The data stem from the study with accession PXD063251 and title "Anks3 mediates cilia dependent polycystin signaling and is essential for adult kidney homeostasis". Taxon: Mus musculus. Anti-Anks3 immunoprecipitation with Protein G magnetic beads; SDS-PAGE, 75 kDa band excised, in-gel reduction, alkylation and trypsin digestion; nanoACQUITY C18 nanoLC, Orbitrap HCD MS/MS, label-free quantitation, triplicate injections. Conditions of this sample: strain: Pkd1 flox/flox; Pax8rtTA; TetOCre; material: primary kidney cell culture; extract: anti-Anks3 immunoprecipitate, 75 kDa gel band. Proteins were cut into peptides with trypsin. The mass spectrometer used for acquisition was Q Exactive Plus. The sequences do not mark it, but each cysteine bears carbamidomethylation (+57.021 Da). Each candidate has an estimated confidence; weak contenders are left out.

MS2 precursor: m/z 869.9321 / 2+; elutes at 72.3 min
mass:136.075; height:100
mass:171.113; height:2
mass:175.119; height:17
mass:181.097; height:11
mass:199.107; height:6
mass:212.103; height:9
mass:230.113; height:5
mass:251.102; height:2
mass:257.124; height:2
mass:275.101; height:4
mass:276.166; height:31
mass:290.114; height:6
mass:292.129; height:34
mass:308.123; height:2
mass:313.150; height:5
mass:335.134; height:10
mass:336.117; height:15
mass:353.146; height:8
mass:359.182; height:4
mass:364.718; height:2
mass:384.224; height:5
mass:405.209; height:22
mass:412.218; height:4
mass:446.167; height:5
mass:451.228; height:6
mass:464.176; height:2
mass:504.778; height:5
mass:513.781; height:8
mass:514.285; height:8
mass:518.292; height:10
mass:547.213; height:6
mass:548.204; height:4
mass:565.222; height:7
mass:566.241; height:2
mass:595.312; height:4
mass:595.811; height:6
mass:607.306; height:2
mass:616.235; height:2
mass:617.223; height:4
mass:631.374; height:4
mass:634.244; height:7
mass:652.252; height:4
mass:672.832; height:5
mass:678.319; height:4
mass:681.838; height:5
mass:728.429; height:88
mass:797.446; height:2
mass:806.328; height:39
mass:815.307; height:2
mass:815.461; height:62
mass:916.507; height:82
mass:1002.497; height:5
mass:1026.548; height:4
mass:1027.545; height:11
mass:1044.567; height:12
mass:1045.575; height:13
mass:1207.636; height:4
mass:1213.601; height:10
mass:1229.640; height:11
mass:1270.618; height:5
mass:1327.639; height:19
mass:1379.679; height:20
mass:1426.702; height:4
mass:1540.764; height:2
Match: TPNVGGPGGPQVEW(ox)TAR, probability 0.35
Peak assignments:
1327.639 → y(13)
175.119 → y(1)
181.097 → b(2)-H2O
1213.601 → y(11)
199.107 → b(2)
451.228 → b(5)-H2O
313.150 → b(3)
1002.497 → y(8)
1270.618 → y(12)
384.224 → a(4)
1426.702 → y(14)
412.218 → b(4)
678.319 → y(5)
1540.764 → y(15)
607.306 → y(11)^2+
171.113 → a(2)